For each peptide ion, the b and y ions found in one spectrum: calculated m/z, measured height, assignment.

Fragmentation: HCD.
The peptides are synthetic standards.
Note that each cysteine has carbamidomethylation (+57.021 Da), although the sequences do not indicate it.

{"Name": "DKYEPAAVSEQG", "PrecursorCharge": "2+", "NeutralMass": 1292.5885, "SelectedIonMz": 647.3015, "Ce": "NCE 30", "masses": [204.098,244.129,333.140,388.185,407.193,420.173,437.719,481.235,519.241,536.235,590.278,704.325,758.368,775.362,874.430,961.463,1050.474,1090.505], "heights": [100,15,6,12,11,22,8,12,14,50,6,27,43,66,89,22,17,28], "ion": ["y2","b2","y3","b7++","b3","y4","b8++","b9++","y5","b4","y6","b6","y8","b7","b8","b9","y10","b10"]}

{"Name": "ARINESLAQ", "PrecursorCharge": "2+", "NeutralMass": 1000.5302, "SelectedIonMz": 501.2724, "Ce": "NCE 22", "masses": [147.076,218.114,331.198,336.177,392.719,418.230,428.238,455.272,584.315,671.347,784.431,855.468], "heights": [75,41,3,2,5,1,9,1,6,11,68,100], "ion": ["y1","y2","y3","b6++","b7++","y4","b8++","b4","b5","b6","b7","b8"]}

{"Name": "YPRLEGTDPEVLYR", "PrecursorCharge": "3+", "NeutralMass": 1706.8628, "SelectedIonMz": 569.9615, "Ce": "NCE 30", "masses": [175.119,261.123,330.179,338.182,388.719,417.224,446.232,451.266,466.727,515.254,530.309,550.335,579.775,659.351,679.377,716.373,772.907,776.430,817.420,891.457,932.447,1158.543], "heights": [10,8,2,14,97,4,4,41,22,1,4,67,4,14,40,10,12,82,13,8,100,7], "ion": ["y1","b2","b5++","y2","y6++","b3","y7++","y3","b8++","b9++","b4","y4","b10++","b5","y5","b6","y13++","y6","b7","y7","b8","b10"]}

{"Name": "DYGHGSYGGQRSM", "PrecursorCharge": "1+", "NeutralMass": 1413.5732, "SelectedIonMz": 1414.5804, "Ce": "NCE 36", "masses": [393.191,473.178,521.250,530.199,578.271,617.231,635.293,780.295,798.356,837.316,885.388,894.338,942.410,1022.396,1079.469,1136.490,1178.497,1265.529,1299.553], "heights": [4,11,3,13,5,16,9,11,7,8,4,7,9,8,6,11,9,4,100], "ion": ["y3","b4","y4","b5","y5","b6","y6","b7","y7","b8","y8","b9","y9","b10","y10","y11","b11","b12","y12"]}

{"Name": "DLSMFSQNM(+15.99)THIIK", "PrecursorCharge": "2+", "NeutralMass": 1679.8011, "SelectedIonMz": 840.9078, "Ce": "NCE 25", "masses": [147.113,229.118,260.197,316.150,373.281,447.191,510.340,544.282,594.259,611.388,617.816,681.291,683.336,711.313,726.852,758.423,767.855,783.394,872.466,923.393,1000.524,1070.428,1087.556,1234.625,1308.535,1365.665,1421.619,1452.697,1534.703], "heights": [27,19,32,54,16,21,16,9,19,11,43,5,47,5,88,8,3,19,30,3,24,3,100,71,11,16,22,10,22], "ion": ["y1","b2","y2","b3","y3","b4","y4","y9++","b5","y5","y10++","b6","y11++","b12++","y12++","y6","b13++","y13++","y7","b8","y8","b9","y9","y10","b11","y11","b12","y12","b13"]}

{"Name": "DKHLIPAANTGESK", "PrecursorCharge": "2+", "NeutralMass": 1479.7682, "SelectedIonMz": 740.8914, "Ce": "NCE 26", "masses": [147.113,234.145,244.129,381.188,420.209,494.272,521.257,607.356,619.330,624.323,635.299,667.839,683.378,706.337,777.374,874.427,987.511,1100.595,1237.654,1247.638], "heights": [2,5,4,6,1,24,1,69,48,2,3,2,15,3,1,100,25,16,1,3], "ion": ["y1","y2","b2","b3","y4","b4","y5","b5","y12++","b12++","y6","b13++","y13++","y7","y8","y9","y10","y11","y12","b12"]}

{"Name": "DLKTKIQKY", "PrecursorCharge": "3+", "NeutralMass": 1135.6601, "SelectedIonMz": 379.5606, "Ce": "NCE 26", "masses": [182.081,229.118,276.163,310.176,340.211,350.224,357.213,390.734,438.235,454.782,458.261,478.300,511.324,551.319,586.356,679.414,780.461], "heights": [9,6,6,10,3,3,2,28,8,100,4,9,12,9,4,5,9], "ion": ["y1","b2","y4++","y2","y5++","b6++","b3","y6++","y3","y7++","b4","b8++","y8++","y4","b5","y5","y6"]}

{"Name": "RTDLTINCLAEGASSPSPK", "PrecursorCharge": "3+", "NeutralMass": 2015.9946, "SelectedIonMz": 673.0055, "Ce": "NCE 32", "masses": [147.113,244.166,294.161,331.198,350.703,373.183,407.725,428.250,465.730,486.267,487.740,515.282,544.282,579.800,587.315,602.314,673.352,700.399,730.373,814.442,859.416,930.453,974.472,1043.537,1087.556,1158.594,1203.567,1317.610], "heights": [7,36,2,6,5,11,18,38,3,16,58,21,7,4,45,32,74,66,100,46,69,82,61,14,20,11,5,2], "ion": ["y1","y2","b5++","y3","b6++","b3","b7++","y4","y10++","b4","b8++","y5","b9++","b10++","b5","y6","y7","b6","y8","b7","y9","y10","b8","y11","b9","b10","y12","y13"]}

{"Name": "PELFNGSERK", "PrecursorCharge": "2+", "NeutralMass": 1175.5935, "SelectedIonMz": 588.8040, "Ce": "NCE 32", "masses": [147.113,227.103,303.214,340.187,475.756,487.255,515.751,540.278,576.310,601.298,690.353,837.421,950.505,1079.548], "heights": [24,100,9,36,15,4,5,12,26,4,51,64,65,35], "ion": ["y1","b2","y2","b3","y8++","b4","b9++","y9++","y5","b5","y6","y7","y8","y9"]}

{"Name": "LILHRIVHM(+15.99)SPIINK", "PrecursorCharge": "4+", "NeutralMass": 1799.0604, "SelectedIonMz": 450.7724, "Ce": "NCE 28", "masses": [147.113,227.175,261.156,292.692,317.213,328.215,336.208,374.240,377.227,406.238,409.726,478.255,487.324,487.610,491.819,525.305,562.999,565.337,584.377,608.853,657.379,662.382,671.409,713.921,730.911,818.444,845.572], "heights": [14,15,13,13,1,2,1,12,6,10,3,3,4,13,12,100,38,3,20,8,8,2,7,7,6,2,2], "ion": ["y1","b2","y2","y5++","b5++","b8+++","y6++","y3","b9+++","b10+++","y7++","y8++","y4","y12+++","b8++","y13+++","y14+++","b9++","y5","b10++","b11++","y11++","y6","b12++","y12++","y7","b7"]}

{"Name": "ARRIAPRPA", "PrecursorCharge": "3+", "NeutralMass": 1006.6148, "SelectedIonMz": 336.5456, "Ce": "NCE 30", "masses": [187.108,192.627,220.634,284.688,384.247,390.746,440.262,511.299,624.383,665.421], "heights": [38,36,7,22,3,19,100,21,14,5], "ion": ["y2","b3++","y4++","b5++","b3","y7++","y4","y5","y6","b6"]}